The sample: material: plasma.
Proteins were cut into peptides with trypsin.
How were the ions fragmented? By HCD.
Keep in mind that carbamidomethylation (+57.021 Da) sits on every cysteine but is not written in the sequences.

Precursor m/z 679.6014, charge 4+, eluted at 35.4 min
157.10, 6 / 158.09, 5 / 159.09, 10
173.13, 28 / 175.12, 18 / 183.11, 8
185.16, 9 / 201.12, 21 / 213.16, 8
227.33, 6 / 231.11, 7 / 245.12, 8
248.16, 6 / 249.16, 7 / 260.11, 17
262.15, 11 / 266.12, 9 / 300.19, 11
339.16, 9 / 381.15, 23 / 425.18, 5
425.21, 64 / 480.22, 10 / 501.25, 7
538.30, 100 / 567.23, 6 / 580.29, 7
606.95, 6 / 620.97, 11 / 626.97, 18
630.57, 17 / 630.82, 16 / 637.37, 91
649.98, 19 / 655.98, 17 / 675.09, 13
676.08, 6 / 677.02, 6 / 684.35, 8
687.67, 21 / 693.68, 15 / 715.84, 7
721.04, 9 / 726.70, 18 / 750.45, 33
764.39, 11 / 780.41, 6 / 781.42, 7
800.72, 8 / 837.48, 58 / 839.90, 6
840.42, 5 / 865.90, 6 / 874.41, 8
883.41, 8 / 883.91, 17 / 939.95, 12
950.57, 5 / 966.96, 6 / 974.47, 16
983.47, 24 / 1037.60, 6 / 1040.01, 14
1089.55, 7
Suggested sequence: VCKEFSHLGKEDFTSLSLVLYSR
Estimated confidence: 99%
PTMs: only the fixed ones | Theoretical neutral mass: 2714.3738 Da | Intensity explained: 71% | Stretches of unproven order: V1-C2, K3-L8, G9-D12, F13-T14
Peak annotations:
158.09 → y1-NH3
173.13 → int SL-CO
175.12 → y1
183.11 → int SL-H2O
185.16 → int LV-CO
201.12 → int SL
213.16 → int LV
245.12 → y2-NH3
260.11 → b2
262.15 → y2
300.19 → int SLV
425.21 → y3
501.25 → b8(2+)
538.30 → y4
626.97 → b16(3+)
637.37 → y5
655.98 → b17(3+)
675.09 → prec-H2O(4+)
693.68 → b18(3+)
715.84 → b12(2+)
726.70 → b19(3+)
750.45 → y6
764.39 → b20(3+)
837.48 → y7
839.90 → b14(2+)
874.41 → b15-H2O(2+)
883.41 → b15(2+)
939.95 → b16(2+)
950.57 → y8
974.47 → b17-H2O(2+)
983.47 → b17(2+)
1037.60 → y9
1040.01 → b18(2+)
1089.55 → b19(2+)